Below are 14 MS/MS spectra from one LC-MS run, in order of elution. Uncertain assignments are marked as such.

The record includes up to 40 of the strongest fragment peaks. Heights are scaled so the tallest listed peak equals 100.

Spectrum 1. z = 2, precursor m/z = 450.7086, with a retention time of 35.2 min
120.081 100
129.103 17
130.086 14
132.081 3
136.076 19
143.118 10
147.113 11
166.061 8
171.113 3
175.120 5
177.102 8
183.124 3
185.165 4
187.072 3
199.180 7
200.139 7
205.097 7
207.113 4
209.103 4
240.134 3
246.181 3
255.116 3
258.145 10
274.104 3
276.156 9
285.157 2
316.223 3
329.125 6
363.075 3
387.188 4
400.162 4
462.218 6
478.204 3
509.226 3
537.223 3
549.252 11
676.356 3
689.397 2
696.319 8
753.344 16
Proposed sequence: FGFSGEEK
Conf.: 0.99
Precursor neutral mass: 899.403 Da
Ion assignments:
147.113  y1
276.156  y2
462.218  y4
549.252  y5
696.319  y6
753.344  y7
205.097  b2
129.103  y1-H2O
130.086  y1-NH3
258.145  y2-H2O
387.188  y3-H2O
478.204  b5-H2O
177.102  a2
187.072  GE internal
274.104  SGE internal
120.081  imm(F)

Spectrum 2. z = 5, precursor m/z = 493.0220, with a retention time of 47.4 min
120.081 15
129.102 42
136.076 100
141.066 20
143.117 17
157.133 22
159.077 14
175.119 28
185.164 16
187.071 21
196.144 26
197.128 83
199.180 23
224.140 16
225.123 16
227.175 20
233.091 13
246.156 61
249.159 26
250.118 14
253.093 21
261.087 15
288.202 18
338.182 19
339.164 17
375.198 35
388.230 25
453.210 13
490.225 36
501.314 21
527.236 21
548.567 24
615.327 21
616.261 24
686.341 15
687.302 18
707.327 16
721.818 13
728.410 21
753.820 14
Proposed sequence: QLNYDAIHDTVHEM(+15.99)C(+57.02)KDEAR
Conf.: 0.90
Precursor neutral mass: 2460.074 Da
Ion assignments:
175.119  y1
246.156  y2
375.198  y3
490.225  y4
753.820  y12++
548.567  y13+++
721.818  y12-CH4SO++
224.140  b2-H2O
225.123  b2-NH3
338.182  b3-H2O
339.164  b3-NH3
687.302  b6-H2O
527.236  b9-NH3++
159.077  DA-CO internal
187.071  DA internal
253.093  HD internal
453.210  HDTV internal
136.076  imm(Y)

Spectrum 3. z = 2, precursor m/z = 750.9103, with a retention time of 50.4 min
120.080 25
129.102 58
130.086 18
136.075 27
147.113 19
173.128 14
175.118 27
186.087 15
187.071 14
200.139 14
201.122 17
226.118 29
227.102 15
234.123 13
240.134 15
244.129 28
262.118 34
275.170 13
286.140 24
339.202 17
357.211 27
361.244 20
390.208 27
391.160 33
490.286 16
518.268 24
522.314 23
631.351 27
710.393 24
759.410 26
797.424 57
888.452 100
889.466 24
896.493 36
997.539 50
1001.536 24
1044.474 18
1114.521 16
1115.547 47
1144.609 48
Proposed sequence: KDIFTVSTSPHIR
Conf.: 0.99
Precursor neutral mass: 1499.806 Da
Ion assignments:
175.118  y1
522.314  y4
710.393  y6
797.424  y7
896.493  y8
997.539  y9
1144.609  y10
244.129  b2
357.211  b3
390.208  y7-H2O++
226.118  b2-H2O
227.102  b2-NH3
339.202  b3-H2O
286.140  TSP internal
120.080  imm(F)

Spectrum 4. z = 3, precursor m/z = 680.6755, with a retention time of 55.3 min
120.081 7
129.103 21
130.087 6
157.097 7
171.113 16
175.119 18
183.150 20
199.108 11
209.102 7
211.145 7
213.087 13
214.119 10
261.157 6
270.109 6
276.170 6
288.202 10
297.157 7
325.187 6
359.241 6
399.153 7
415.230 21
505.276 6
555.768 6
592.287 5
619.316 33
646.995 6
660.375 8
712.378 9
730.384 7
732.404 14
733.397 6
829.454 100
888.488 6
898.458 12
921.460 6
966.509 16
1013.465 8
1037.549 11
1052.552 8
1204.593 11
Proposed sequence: TPDGEFKDIAHPINTQTR
Conf.: 0.99
Precursor neutral mass: 2039.005 Da
Ion assignments:
175.119  y1
276.170  y2
505.276  y4
619.316  y5
732.404  y6
829.454  y7
415.230  y7++
966.509  y8
1037.549  y9
921.460  y16++
646.995  y17+++
199.108  b2
171.113  a2
183.150  PI-CO internal
209.102  AH internal
211.145  PI internal
213.087  PD internal
270.109  PDG internal
325.187  PIN internal
399.153  PDGE internal
120.081  imm(F)

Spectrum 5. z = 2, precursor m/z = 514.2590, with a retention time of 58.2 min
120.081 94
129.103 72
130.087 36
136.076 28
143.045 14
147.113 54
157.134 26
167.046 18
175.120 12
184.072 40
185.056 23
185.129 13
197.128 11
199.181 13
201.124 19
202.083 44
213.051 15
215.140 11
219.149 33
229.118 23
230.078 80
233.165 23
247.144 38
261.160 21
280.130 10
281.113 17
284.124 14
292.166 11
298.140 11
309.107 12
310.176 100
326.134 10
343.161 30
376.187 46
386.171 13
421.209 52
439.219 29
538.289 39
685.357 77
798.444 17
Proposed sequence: NDIFVEYK
Conf.: 0.99
Precursor neutral mass: 1026.503 Da
Ion assignments:
147.113  y1
310.176  y2
439.219  y3
538.289  y4
685.357  y5
798.444  y6
230.078  b2
343.161  b3
129.103  y1-H2O
130.087  y1-NH3
292.166  y2-H2O
421.209  y3-H2O
213.051  b2-NH3
326.134  b3-NH3
202.083  a2
201.124  DI-CO internal
219.149  FV-CO internal
229.118  DI internal
233.165  IF-CO internal
247.144  FV internal
261.160  IF internal
376.187  DIF internal
120.081  imm(F)
136.076  imm(Y)

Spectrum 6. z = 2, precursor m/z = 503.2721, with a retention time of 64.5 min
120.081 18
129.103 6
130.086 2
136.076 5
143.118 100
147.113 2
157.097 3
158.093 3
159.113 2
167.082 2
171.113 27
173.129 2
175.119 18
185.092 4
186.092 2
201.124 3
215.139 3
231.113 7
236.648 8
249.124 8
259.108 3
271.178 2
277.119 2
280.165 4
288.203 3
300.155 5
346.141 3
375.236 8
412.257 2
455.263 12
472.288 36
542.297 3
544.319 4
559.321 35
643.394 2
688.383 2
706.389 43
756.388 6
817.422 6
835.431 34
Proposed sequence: GIEFSPSLR
Conf.: 0.99
Precursor neutral mass: 1004.530 Da
Ion assignments:
175.119  y1
288.203  y2
375.236  y3
472.288  y4
236.648  y4++
559.321  y5
280.165  y5++
706.389  y6
835.431  y7
171.113  b2
300.155  b3
158.093  y1-NH3
271.178  y2-NH3
455.263  y4-NH3
542.297  y5-NH3
688.383  y6-H2O
817.422  y7-H2O
143.118  a2
157.097  SP-CO internal
167.082  SP-H2O internal
173.129  SL-CO internal
185.092  SP internal
201.124  SL internal
249.124  EF-CO internal
259.108  EF-H2O internal
277.119  EF internal
120.081  imm(F)

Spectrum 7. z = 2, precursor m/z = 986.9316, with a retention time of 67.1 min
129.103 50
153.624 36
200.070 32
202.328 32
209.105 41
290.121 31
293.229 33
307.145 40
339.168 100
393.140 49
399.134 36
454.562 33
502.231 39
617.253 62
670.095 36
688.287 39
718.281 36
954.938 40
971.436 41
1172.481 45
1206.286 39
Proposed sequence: (-17.03)-QLNYDAIHDTVHEM(+15.99)C(+57.02)K
Conf.: 0.90
Precursor neutral mass: 1971.849 Da
Ion assignments:
307.145  y2
1172.481  y9
339.168  b3
502.231  b4
617.253  b5
688.287  b6
129.103  y1-H2O
290.121  y2-NH3
954.938  precursor-CH4SO++
393.140  NYD internal

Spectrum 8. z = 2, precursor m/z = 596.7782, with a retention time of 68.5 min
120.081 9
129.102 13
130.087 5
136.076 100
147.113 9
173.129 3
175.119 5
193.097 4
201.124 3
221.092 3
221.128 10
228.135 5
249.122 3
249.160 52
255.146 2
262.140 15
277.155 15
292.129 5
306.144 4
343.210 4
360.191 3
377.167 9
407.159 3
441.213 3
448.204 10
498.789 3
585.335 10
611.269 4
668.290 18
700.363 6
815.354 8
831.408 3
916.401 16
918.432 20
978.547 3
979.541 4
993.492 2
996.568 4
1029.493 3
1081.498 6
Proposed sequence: YLTFGYADDK
Conf.: 0.99
Precursor neutral mass: 1191.542 Da
Ion assignments:
147.113  y1
262.140  y2
377.167  y3
448.204  y4
611.269  y5
668.290  y6
815.354  y7
916.401  y8
1029.493  y9
277.155  b2
129.102  y1-H2O
130.087  y1-NH3
360.191  b3-H2O
249.160  a2
193.097  GY-CO internal
221.092  GY internal
221.128  TF-CO internal
249.122  TF internal
292.129  GYA internal
306.144  TFG internal
407.159  GYAD internal
120.081  imm(F)
136.076  imm(Y)

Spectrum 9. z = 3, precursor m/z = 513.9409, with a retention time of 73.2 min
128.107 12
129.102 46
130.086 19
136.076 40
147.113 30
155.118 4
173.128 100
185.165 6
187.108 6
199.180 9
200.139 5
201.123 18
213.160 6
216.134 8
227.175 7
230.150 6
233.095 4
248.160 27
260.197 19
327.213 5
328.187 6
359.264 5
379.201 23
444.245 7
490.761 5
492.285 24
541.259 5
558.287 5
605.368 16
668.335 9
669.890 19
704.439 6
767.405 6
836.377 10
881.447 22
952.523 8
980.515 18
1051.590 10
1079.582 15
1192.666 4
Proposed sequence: SKLDNYDVIIMTK
Conf.: 0.99
Precursor neutral mass: 1538.801 Da
Ion assignments:
147.113  y1
248.160  y2
379.201  y3
492.285  y4
605.368  y5
704.439  y6
216.134  b2
444.245  b4
558.287  b5
836.377  b7
129.102  y1-H2O
130.086  y1-NH3
230.150  y2-H2O
541.259  b5-NH3
328.187  DVI internal
136.076  imm(Y)

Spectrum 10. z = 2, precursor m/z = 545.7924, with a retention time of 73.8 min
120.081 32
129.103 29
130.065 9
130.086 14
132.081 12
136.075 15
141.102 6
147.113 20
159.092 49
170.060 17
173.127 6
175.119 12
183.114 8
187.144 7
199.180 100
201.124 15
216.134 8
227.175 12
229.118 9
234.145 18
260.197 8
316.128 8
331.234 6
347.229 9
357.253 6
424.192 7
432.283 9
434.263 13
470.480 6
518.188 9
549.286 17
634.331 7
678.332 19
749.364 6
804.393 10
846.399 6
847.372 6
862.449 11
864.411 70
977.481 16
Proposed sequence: LIWEDSLSK
Conf.: 0.99
Precursor neutral mass: 1089.570 Da
Ion assignments:
147.113  y1
234.145  y2
347.229  y3
434.263  y4
549.286  y5
678.332  y6
864.411  y7
227.175  b2
129.103  y1-H2O
130.086  y1-NH3
216.134  y2-H2O
846.399  y7-H2O
424.192  y7-NH3++
199.180  a2
173.127  SL-CO internal
183.114  SL-H2O internal
201.124  SL internal
316.128  WE internal
518.188  WEDS internal
159.092  imm(W)

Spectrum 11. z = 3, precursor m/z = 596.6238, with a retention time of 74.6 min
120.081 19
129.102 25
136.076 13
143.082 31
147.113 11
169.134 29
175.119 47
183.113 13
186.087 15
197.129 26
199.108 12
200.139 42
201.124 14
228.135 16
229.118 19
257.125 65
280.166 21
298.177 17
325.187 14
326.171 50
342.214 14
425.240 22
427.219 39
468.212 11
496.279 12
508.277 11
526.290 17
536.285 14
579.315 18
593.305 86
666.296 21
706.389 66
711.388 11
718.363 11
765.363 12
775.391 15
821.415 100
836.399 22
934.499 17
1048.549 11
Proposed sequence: KYDC(+57.02)VVAIGPMIM(+15.99)M(+15.99)K
Conf.: 0.35
Not ruled out: KYDC(+57.02)VVAIGPM(+15.99)IM(+15.99)MK, probability 0.30; KYDC(+57.02)VVAIGPM(+15.99)IMM(+15.99)K, probability 0.25
Precursor neutral mass: 1786.850 Da
Ion assignments (top candidate):
147.113  y1
666.296  b5
765.363  b6
836.399  b7
129.102  y1-H2O
718.363  y6-CH4SO
136.076  imm(Y)

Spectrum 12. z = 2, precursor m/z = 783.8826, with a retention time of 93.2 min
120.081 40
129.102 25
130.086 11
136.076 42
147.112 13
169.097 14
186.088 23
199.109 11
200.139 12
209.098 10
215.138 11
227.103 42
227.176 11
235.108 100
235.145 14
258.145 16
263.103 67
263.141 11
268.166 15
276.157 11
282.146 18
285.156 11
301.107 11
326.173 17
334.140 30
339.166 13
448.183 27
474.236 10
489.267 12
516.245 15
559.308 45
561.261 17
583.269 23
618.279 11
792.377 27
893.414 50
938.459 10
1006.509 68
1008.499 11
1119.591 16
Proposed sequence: DFANILTSSENVEK
Conf.: 0.99
Precursor neutral mass: 1565.751 Da
Ion assignments:
147.112  y1
276.157  y2
489.267  y4
792.377  y7
893.414  y8
1006.509  y9
1119.591  y10
263.103  b2
334.140  b3
448.183  b4
561.261  b5
129.102  y1-H2O
130.086  y1-NH3
258.145  y2-H2O
235.108  a2
186.088  AN internal
215.138  LT internal
227.176  IL internal
120.081  imm(F)

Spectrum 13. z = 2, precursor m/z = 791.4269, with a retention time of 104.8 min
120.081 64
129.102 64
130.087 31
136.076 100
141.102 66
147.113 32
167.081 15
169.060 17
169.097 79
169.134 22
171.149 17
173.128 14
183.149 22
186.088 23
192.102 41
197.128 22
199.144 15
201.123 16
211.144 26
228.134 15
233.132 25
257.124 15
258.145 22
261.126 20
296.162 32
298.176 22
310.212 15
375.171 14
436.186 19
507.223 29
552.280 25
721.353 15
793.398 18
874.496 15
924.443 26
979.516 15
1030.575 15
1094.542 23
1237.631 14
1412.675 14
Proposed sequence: (-17.03)-QIAANAGVEGSVIIEK
Conf.: 0.90
Precursor neutral mass: 1580.839 Da
Ion assignments:
147.113  y1
874.496  y8
1030.575  y10
296.162  b3
552.280  b6
129.102  y1-H2O
130.087  y1-NH3
258.145  y2-H2O
197.128  a2

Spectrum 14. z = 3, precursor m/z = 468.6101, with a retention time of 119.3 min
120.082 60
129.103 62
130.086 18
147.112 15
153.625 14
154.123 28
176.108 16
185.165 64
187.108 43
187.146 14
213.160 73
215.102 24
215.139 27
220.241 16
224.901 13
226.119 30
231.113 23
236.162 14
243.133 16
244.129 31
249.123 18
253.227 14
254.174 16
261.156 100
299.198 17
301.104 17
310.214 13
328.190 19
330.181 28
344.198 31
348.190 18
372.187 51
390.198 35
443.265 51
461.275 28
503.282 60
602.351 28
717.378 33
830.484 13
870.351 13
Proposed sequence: IVFTLLDVLENK
Conf.: 0.99
Precursor neutral mass: 1402.808 Da
Ion assignments:
147.112  y1
261.156  y2
390.198  y3
503.282  y4
602.351  y5
717.378  y6
213.160  b2
461.275  b4
129.103  y1-H2O
130.086  y1-NH3
244.129  y2-NH3
372.187  y3-H2O
443.265  b4-H2O
185.165  a2
187.108  DV-CO internal
187.146  TL-CO internal
215.102  DV internal
215.139  TL internal
231.113  FT-H2O internal
243.133  LE internal
249.123  FT internal
330.181  VFT-H2O internal
348.190  VFT internal
120.082  imm(F)

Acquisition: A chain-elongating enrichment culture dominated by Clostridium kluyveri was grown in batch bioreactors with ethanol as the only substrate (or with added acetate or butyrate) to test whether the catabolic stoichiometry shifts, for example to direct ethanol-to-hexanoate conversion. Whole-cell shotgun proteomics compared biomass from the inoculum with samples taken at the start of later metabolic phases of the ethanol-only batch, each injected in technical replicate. Proteins were subjected to digestion with trypsin. Instrument: Q Exactive, HCD.